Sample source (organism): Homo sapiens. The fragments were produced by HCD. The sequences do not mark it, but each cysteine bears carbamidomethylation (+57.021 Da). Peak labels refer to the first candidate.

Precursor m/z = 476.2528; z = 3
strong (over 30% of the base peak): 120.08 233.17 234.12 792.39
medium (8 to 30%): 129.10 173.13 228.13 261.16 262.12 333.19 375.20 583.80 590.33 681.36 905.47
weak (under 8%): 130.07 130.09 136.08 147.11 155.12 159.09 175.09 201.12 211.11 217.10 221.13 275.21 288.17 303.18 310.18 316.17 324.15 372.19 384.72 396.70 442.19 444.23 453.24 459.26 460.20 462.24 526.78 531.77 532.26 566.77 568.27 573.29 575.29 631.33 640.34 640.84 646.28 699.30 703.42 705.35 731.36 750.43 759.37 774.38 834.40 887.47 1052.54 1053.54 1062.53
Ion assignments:
y1 +K: 147.11
y2 +W: 333.19
y3 +E: 462.24
y4 +K: 590.33
y5 +D: 705.35
y6 +S: 792.39
y6++: 396.70
y7 +I: 905.47
y7++: 453.24
y8 +F: 1052.54
y8++: 526.78
y9++ +N: 583.80
y10++ +I: 640.34
b2 +FI: 261.16
b3 +N: 375.20
y1-H2O: 129.10
y1-NH3: 130.09
y2-NH3: 316.17
y3-H2O: 444.23
y6-H2O: 774.38
y7-H2O: 887.47
y9-NH3++: 575.29
a2: 233.17
IS-CO internal: 173.13
IS internal: 201.12
IN internal: 228.13
NF-CO internal: 234.12
NF internal: 262.12
imm(F): 120.08
imm(W): 159.09
y8 isotope: 1053.54
Proposed sequence: FINFISDKEWK, 99%
PTMs: none; Elemental formula: C69H99N15O18; Monoisotopic mass: 1425.7293 Da; Precursor error: +5.1 ppm; Share of listed intensity explained: 80%; Observed mass: 1425.737 Da; Residues whose order the peaks leave open: none